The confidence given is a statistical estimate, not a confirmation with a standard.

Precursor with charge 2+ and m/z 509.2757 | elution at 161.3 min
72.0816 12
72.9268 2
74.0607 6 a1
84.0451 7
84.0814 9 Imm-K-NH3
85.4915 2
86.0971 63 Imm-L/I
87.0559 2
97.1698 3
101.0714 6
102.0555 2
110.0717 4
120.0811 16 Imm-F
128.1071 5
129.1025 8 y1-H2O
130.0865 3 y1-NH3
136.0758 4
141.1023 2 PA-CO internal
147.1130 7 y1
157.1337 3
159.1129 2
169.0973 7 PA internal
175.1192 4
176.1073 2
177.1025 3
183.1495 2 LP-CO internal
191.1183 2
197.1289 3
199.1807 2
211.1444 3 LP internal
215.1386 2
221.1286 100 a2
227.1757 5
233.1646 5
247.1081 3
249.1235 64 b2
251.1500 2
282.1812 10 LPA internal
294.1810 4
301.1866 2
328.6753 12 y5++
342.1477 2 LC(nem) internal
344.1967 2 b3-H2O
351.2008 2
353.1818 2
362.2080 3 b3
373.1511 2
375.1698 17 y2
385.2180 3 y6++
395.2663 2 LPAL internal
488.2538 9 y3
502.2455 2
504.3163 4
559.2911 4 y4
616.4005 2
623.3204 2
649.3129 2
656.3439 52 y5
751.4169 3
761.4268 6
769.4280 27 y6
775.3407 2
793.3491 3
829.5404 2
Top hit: TFLPALC(nem)K
Reliability: high
Modified residues: N-ethylmaleimide on C7
Formula: C48H76N10O12S
Precursor mass error: +0.4 ppm
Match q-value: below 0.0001
Protein match: E3 ubiquitin-protein ligase Ufd4 (Ufd4, Q9VL06)
Precursor neutral mass: 1016.537 Da

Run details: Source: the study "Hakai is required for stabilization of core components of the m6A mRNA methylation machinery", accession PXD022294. The sample was prepared from Drosophila melanogaster. Sample details: strain: S2R+; material: cells; genotype: control knockdown (lacZ dsRNA). Digested with trypsin. Tandem mass spectra were obtained on Q Exactive Plus by means of HCD fragmentation.